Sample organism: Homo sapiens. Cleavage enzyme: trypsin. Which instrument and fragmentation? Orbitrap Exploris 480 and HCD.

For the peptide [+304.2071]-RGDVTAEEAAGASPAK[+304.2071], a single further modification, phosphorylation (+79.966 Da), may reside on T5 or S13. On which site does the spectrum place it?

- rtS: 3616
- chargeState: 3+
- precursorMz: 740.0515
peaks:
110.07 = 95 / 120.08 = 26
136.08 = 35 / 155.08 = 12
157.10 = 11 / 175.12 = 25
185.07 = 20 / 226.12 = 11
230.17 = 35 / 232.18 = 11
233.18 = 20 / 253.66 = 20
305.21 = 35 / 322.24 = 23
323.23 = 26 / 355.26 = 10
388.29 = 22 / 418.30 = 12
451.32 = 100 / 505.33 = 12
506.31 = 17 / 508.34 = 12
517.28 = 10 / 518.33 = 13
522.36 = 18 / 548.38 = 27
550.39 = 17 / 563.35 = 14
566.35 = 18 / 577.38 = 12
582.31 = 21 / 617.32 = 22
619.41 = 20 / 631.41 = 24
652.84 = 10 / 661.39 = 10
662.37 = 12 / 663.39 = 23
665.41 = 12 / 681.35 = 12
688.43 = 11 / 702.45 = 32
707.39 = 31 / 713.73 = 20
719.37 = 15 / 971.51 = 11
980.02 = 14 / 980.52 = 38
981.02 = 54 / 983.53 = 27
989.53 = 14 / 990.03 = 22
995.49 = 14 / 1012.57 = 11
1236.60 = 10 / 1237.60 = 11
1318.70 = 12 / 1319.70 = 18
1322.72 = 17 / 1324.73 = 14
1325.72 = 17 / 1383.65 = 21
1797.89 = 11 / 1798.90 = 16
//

It sits on S13: [+304.2071]-RGDVTAEEAAGAS[+79.9663]PAK[+304.2071]. For b7++ at 517.28, b9++ at 617.32 and b11++ at 681.35, S13 gives a match and placement on T5 gives none.

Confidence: 0.99
Explained peaks: 451.32 [y1], 305.21 [whole tag], 707.39 [prec-H3PO4+++], 617.32 [b9++], 619.41 [y3], 522.36 [y2], 505.33 [y2-NH3], 681.35 [b11++], 688.43 [y4-H3PO4], 517.28 [b7++], 652.84 [b10++]